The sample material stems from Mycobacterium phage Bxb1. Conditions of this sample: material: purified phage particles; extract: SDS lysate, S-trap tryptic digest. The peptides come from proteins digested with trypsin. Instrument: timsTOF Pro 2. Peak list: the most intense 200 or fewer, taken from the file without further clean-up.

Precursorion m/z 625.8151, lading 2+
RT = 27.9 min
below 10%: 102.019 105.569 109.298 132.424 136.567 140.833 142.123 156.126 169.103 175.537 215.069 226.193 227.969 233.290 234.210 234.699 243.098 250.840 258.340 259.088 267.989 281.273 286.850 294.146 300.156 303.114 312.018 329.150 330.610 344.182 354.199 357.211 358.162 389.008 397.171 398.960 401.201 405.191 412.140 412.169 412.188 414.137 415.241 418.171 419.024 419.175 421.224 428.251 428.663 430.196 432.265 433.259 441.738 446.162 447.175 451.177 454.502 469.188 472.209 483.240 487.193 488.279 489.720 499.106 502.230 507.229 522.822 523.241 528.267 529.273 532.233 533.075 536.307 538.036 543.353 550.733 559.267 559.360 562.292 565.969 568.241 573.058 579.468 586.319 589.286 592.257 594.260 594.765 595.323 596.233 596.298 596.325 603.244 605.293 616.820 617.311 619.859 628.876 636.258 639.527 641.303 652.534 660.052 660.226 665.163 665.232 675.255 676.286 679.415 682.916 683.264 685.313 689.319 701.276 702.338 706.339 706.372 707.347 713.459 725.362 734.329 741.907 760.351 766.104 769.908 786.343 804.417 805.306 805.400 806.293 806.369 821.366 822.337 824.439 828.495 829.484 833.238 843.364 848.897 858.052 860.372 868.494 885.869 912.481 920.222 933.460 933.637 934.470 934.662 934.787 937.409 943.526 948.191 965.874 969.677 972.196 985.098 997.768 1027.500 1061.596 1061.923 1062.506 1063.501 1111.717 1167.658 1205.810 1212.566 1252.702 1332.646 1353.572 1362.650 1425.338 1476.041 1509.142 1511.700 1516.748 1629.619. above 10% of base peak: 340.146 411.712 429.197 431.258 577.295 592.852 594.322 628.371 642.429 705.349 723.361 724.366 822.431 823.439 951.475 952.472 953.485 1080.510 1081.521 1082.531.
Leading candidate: GIEEVEYNGLK (confident)
Formula: C55H87N13O20
Theoretical neutral mass: 1249.6190 Da
Matched intensity: 56%
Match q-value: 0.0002
Protein: Minor tail protein (29, Q9B092)
Residues the ladder does not order: G1-I2, N8-K11
Interpreted peaks: 723.361: y6 | 822.431: y7 | 594.322: y5 | 951.475: y8 | 1080.510: y9 | 724.366: y6 isotope | 429.197: b4 | 1081.521: y9 isotope | 823.439: y7 isotope | 431.258: y4 | 705.349: y6-H2O | 1082.531: y9 2nd isotope | 952.472: y8 isotope | 411.712: y7++ | 577.295: y5-NH3 | 340.146: int EEV-H2O | 432.265: y4 isotope | 805.400: y7-NH3 | 824.439: y7 2nd isotope | 1062.506: y9-H2O | 401.201: a4 | 1063.501: y9-H2O isotope | 616.820: precursor-H2O++ | 358.162: int EEV | 617.311: precursor-NH3++ | 300.156: b3 | 528.267: b5 | 706.339: y6-NH3 | 595.323: y5 isotope | 933.460: y8-H2O | 934.470: y8-H2O isotope | 804.417: y7-H2O